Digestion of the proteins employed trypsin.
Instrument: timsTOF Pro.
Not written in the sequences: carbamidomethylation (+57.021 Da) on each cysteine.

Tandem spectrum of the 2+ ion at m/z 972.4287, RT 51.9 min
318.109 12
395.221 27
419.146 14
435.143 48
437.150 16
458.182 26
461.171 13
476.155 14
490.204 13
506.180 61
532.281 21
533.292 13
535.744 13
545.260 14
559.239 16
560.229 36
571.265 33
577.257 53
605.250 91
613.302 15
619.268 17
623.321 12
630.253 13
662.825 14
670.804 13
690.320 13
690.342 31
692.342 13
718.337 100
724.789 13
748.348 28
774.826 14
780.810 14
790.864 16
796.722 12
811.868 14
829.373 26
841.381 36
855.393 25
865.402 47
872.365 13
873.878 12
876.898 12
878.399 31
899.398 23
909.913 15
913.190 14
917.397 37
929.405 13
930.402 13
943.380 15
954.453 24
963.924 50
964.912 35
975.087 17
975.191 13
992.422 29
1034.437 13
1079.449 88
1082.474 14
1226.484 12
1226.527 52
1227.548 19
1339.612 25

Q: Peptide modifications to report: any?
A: No modifications to list.

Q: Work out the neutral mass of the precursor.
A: 1942.843 Da, from (m/z − 1.00728) × 2.

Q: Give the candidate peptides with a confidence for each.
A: FDGDAVLFSDESEHFTK
ID confidence: 0.99

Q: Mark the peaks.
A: 395.221 y3, 532.281 y4, 748.348 y6, 992.422 y8, 1079.449 y9, 1226.527 y10, 1339.612 y11, 841.381 y15++, 435.143 b4, 506.180 b5, 605.250 b6, 718.337 b7, 865.402 b8, 899.398 b16++, 577.257 a6, 690.342 a7, 963.924 precursor-NH3++

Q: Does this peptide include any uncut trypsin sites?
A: Missed sites: 0.

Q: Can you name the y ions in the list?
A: y3, y4, y6, y8, y9, y10, y11 and y15.